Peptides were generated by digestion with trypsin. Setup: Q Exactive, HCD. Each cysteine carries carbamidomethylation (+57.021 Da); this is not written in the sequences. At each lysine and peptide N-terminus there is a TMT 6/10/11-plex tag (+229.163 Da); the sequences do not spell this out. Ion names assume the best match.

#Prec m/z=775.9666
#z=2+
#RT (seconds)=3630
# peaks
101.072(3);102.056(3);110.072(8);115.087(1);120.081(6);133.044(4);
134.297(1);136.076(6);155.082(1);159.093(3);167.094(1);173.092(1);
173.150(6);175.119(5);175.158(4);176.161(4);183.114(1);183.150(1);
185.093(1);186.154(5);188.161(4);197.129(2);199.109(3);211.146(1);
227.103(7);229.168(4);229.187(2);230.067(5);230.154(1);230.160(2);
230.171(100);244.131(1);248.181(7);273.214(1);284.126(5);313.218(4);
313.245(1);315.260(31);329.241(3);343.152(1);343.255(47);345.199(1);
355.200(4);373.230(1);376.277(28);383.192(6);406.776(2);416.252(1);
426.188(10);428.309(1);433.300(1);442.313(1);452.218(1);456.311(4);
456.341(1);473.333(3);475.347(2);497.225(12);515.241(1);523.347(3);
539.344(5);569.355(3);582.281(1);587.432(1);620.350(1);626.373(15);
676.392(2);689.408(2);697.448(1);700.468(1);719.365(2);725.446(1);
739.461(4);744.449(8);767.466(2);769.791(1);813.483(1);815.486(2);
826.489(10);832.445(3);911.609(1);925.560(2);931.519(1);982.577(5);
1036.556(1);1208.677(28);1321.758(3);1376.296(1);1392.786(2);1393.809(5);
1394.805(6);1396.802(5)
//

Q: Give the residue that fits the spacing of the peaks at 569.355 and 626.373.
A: The difference is 57.018, which corresponds to glycine (G), residue mass 57.021.

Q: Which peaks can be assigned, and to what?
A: 376.277: y1 +K; 539.344: y2 +Y; 739.461: y4 +IS; 826.489: y5 +S; 982.577: y7 +GV; 1208.677: y9 +PE; 343.255: b1 +L; 569.355: b3 +PE; 626.373: b4 +G; 725.446: b5 +V; 925.560: b7 +SI; 315.260: a1; 697.448: a5; 244.131: int. GVS; 284.126: int. PEG; 383.192: int. PEGV; 102.056: imm. E; 136.076: imm. Y; 230.171: whole tag

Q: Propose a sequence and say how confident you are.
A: {"LPEGVSISYK": "near certain"}

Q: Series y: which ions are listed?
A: y1, y2, y4, y5, y7 and y9.

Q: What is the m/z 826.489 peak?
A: The peak at m/z 826.489 belongs to y5, i.e. the last 5 residues (SISYK), charge 1+.